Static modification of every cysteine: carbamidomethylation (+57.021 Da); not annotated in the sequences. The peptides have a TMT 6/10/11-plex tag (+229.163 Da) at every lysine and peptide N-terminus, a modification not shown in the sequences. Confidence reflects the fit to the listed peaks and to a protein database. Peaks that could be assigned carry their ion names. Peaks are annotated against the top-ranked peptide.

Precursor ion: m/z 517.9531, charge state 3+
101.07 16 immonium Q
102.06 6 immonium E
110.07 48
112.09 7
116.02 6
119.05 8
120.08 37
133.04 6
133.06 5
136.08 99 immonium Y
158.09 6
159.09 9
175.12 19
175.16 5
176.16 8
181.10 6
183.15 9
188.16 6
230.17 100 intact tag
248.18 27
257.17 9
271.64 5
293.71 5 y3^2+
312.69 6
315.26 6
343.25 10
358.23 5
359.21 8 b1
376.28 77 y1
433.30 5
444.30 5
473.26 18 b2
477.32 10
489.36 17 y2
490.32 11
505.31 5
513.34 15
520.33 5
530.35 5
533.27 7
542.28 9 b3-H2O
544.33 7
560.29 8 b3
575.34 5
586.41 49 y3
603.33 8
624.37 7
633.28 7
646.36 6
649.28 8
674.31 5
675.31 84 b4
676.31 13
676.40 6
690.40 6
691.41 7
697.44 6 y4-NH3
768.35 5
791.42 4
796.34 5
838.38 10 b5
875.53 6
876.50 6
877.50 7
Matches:
1. ENSDYQPIK, very high, 99%
Elemental formula: C63[13C]8H112N14[15N]2O22
Precursor error: +1.8 ppm
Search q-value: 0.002
Protein match: Complement C5 (C5, A0ABI7X0N2)
Organism: Felis catus
Neutral mass: 1550.837 Da
Order not fixed by the main ion series: none

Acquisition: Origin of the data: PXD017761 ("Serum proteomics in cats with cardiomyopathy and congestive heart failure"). The material is from Felis catus. Experimental condition: material: serum. The proteins had been digested by trypsin. Analysis was carried out on Q Exactive.